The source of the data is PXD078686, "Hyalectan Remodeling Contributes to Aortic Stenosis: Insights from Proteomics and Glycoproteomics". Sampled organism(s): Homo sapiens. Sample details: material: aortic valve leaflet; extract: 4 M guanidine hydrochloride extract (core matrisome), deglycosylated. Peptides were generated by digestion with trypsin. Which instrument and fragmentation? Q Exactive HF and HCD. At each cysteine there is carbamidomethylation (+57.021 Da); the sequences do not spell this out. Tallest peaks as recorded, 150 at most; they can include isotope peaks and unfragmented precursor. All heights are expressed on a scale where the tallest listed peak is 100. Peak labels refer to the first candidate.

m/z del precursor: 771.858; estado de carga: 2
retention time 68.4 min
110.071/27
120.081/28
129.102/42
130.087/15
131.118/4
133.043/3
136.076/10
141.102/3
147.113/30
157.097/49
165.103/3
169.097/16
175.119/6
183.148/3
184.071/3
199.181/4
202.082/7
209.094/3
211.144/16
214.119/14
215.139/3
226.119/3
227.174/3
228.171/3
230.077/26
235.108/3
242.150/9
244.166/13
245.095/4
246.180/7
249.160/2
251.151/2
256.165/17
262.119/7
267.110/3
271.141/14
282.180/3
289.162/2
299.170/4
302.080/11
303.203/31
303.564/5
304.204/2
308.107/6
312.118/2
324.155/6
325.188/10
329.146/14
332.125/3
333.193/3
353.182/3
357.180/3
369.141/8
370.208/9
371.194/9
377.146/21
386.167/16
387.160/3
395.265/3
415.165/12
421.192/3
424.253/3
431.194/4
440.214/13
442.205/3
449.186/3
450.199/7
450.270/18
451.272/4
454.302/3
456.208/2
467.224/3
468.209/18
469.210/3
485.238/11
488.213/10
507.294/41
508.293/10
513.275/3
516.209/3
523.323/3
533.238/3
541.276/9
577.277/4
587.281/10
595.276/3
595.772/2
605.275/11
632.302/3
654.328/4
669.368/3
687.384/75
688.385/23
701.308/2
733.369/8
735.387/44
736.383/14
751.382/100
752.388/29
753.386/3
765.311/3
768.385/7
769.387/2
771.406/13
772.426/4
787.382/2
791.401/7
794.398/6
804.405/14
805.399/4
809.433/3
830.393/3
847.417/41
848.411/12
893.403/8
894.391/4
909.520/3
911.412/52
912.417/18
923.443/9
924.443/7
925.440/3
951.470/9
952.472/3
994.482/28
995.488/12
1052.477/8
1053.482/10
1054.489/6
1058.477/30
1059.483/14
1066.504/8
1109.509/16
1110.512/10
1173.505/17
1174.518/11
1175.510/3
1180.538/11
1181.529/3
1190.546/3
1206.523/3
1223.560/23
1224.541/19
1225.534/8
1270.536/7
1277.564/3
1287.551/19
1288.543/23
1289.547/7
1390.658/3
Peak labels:
y1 +K 147.113
y2 +V 246.180
y3 +G 303.203
y4 +F 450.270
y5 +G 507.294
y6 +M(+15.99) 654.328
y7 +P 751.382
y8 +C 911.412
y8^2 456.208
y9 +F 1058.477
y10 +D 1173.505
y11 +N 1287.551
b2 +VG 157.097
b3 +V 256.165
b4 +N 370.208
b5 +D 485.238
b6 +F 632.302
y1-NH3 130.087
y7-CH4SO 687.384
y8-CH4SO 847.417
y8-NH3 894.391
y9-CH4SO 994.482
y10-CH4SO 1109.509
y11-CH4SO 1223.560
b4-NH3 353.182
b5-H2O 467.224
b5-NH3 468.209
a2 129.102
a3 228.171
int ND-CO 202.082
int VN 214.119
int ND 230.077
int PM(+15.99) 245.095
int GFG 262.119
int GVN 271.141
int FC 308.107
int VND 329.146
int NDF 377.146
int GVND 386.167
int PM(+15.99)GF 449.186
int PM(+15.99)GFGV 605.275
imm. F 120.081
imm. C(cam) 133.043
y3 isotope 304.204
y4 isotope 451.272
b5-NH3 isotope 469.210
y5 isotope 508.293
y7-CH4SO isotope 688.385
y7 isotope 752.388
y7 2nd isotope 753.386
y8 isotope 912.417
y9-CH4SO isotope 995.488
y9 isotope 1059.483
y10-CH4SO isotope 1110.512
y10 isotope 1174.518
Match: VGVNDFCPM(+15.99)GFGVK
Est. probability: 99%
Modifications: oxidation on M9
Calculated monoisotopic mass: 1541.7007 Da
Matched intensity: 62%
Cleavages seen: 12 of 13
Protein's organism: Homo sapiens
Observed mass: 1541.701 Da
Residues whose order the peaks leave open: V1-G2